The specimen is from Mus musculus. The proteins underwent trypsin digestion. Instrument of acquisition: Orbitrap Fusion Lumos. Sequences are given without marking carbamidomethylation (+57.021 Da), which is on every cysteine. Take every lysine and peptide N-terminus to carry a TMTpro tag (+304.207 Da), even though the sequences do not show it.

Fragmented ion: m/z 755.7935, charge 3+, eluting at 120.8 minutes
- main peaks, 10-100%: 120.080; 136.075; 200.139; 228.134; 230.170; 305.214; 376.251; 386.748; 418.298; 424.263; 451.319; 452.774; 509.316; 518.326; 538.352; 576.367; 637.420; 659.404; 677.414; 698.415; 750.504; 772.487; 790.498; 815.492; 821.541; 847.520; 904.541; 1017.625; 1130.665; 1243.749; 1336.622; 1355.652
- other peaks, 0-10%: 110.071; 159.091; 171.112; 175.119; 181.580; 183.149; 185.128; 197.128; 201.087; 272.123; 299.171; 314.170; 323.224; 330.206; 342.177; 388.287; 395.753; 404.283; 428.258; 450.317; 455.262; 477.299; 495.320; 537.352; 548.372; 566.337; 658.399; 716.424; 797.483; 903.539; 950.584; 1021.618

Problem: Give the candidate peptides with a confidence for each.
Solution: ATVTIGGINIAEALVSK
How sure: 99%

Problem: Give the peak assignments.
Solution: y1+ = 451.319, y2+ = 538.352, y3+ = 637.420, y4+ = 750.504, y5+ = 821.541, y6+ = 950.584, y7+ = 1021.618, b1+ = 376.251, b2+ = 477.299, b3+ = 576.367, b4+ = 677.414, b5+ = 790.498, b6+ = 847.520, b7+ = 904.541, b8+ = 1017.625, b4-H2O+ = 659.404, b5-H2O+ = 772.487, a3+ = 548.372, int. IG = 171.112, int. IA = 185.128, int. IN-CO = 200.139, int. AE = 201.087, int. IN = 228.134, int. AEA = 272.123, int. NIA = 299.171, int. IAE = 314.170, int. GGIN = 342.177, tag ion = 305.214

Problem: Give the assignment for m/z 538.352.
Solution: The annotation at m/z 538.352 is y2+, which stands for the last 2 residues (SK), charge 1+.

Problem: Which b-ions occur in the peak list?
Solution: b1, b2, b3, b4, b5, b6, b7 and b8.

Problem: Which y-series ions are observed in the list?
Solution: y1, y2, y3, y4, y5, y6 and y7.